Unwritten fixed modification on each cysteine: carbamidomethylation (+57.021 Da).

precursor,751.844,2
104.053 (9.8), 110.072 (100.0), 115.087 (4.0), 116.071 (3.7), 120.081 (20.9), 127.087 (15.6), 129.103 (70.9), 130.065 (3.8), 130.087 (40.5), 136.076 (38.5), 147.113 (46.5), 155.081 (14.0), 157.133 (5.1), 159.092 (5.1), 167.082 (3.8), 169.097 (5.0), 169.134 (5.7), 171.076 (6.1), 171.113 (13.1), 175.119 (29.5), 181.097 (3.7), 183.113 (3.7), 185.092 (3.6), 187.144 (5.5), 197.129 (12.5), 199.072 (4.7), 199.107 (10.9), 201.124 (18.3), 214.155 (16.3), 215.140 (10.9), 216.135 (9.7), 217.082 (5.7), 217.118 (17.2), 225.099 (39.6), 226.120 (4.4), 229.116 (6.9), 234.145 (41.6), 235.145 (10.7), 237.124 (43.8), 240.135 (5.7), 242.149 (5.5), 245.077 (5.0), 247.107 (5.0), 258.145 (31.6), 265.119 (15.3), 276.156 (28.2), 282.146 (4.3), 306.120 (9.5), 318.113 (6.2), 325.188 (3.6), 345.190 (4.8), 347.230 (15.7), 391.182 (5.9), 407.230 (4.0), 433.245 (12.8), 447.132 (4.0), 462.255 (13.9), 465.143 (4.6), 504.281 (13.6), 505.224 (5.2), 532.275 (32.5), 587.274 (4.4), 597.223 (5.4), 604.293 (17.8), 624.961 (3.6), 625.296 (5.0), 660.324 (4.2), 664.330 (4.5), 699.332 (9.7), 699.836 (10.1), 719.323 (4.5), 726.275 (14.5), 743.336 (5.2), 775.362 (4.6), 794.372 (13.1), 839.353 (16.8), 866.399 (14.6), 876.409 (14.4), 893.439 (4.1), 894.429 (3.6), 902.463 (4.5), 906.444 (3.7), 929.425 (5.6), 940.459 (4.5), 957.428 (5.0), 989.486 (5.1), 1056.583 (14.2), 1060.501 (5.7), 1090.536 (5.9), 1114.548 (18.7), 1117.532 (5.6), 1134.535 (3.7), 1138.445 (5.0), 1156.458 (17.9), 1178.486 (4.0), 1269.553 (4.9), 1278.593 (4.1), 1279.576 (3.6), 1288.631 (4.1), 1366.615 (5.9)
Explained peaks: 147.113 is y1, 234.145 is y2, 347.230 is y3, 462.255 is y4, 664.330 is y6, 1278.593 is y11, 225.099 is b2, 597.223 is b5, 726.275 is b6, 839.353 is b7, 1156.458 is b10, 1269.553 is b11, 129.103 is y1-H2O, 130.087 is y1-NH3, 216.135 is y2-H2O, 217.118 is y2-NH3, 1138.445 is b10-H2O, 743.336 is prec-NH3(2+), 318.113 is internal MAD, 104.053 is imm. M, 110.072 is imm. H
Peptide candidates:
#1 HSEQDELMADISK: about even
#2 HSEQN[Deamidated]ELMADISK: less likely
#3 HSEQ[Deamidated]NELMADISK: less likely

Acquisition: The sample was prepared from Homo sapiens. Sample conditions: material: colon mucosa biopsy; clinical group: rheumatoid arthritis, gastrointestinal healthy; method: label-free LC-MS/MS, Q Exactive Plus, positive DDA. Proteins were cut into peptides with trypsin. Tandem mass spectra were obtained by HCD.